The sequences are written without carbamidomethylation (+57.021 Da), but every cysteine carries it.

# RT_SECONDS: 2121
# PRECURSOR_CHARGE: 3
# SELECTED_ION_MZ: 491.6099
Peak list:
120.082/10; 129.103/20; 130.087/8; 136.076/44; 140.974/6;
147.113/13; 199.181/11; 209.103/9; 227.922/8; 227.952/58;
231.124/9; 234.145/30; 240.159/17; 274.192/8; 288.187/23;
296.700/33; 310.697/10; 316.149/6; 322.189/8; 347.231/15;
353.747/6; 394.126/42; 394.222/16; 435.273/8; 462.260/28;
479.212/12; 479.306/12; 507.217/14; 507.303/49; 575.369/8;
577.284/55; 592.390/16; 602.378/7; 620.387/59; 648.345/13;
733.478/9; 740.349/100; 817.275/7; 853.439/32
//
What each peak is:
* 147.113 = y1
* 234.145 = y2
* 347.231 = y3
* 462.260 = y4
* 577.284 = y5
* 740.349 = y6
* 853.439 = y7
* 394.222 = b4
* 507.303 = b5
* 620.387 = b6
* 310.697 = b6(2+)
* 733.478 = b7
* 129.103 = y1-H2O
* 130.087 = y1-NH3
* 602.378 = b6-H2O
* 209.103 = internal HA
* 316.149 = internal DLS
* 322.189 = internal HAL
* 394.126 = internal YDD
* 435.273 = internal HALI
* 136.076 = imm Y
Putative peptide: GKHALIIYDDLSK
Probability: 99%
Theoretical neutral mass: 1471.8035 Da | Cleavages seen: 9 of 12 | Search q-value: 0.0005 | Stretches of unproven order: G1-A4

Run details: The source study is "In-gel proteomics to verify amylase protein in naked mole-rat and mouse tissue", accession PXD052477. Organisms in this study: Mus musculus and Heterocephalus glaber. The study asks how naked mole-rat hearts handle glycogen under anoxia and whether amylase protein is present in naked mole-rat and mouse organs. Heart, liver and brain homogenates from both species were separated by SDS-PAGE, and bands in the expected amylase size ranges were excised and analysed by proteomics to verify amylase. Sample details: extract: in-gel tryptic digest. Digestion protease: trypsin. The instrument in this experiment was Orbitrap Exploris 480; ions were fragmented by HCD.